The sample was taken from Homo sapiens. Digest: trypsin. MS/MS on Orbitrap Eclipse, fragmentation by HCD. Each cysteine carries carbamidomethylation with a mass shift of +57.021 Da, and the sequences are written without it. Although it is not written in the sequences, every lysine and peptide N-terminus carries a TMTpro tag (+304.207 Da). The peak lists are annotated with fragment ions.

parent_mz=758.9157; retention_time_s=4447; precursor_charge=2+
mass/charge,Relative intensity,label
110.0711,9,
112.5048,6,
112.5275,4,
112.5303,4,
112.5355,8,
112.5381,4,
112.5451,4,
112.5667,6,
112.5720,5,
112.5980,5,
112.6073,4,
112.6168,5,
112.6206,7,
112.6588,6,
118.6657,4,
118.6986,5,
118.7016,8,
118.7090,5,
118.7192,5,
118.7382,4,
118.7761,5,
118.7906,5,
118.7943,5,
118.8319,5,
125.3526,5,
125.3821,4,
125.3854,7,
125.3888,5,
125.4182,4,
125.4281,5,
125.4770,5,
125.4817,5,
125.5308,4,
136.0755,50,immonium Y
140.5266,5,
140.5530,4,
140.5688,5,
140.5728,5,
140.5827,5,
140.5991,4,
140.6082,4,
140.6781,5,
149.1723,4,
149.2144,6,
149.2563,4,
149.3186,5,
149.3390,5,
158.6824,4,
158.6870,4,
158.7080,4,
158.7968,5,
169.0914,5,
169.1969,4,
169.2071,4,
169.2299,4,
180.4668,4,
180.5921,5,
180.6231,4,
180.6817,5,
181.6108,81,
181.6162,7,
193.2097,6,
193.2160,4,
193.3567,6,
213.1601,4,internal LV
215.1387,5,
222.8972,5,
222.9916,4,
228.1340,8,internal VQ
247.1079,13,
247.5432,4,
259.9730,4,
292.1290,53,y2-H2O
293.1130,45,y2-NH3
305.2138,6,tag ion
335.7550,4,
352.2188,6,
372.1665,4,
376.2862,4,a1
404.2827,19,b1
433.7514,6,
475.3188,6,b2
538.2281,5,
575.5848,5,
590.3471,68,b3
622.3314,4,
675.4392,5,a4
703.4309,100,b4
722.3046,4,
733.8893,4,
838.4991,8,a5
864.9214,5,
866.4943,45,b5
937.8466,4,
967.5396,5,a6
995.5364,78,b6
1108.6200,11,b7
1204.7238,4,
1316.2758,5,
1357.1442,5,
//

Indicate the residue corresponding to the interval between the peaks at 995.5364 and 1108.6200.
They sit 113.0836 apart, and that matches leucine or isoleucine (L/I) (residue mass 113.0841).

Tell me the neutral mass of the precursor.
With 1.00728 as the proton mass, (m/z − 1.00728) × 2 = 1515.817 Da.

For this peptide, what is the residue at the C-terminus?
Y, that is, tyrosine.

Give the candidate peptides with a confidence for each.
VADLYELVQY
Chance of being right: 99%

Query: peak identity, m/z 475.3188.
m/z 475.3188: b2, the first 2 residues (VA), charge 1+.

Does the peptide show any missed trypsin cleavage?
It has none.

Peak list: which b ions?
b1, b2, b3, b4, b5, b6 and b7.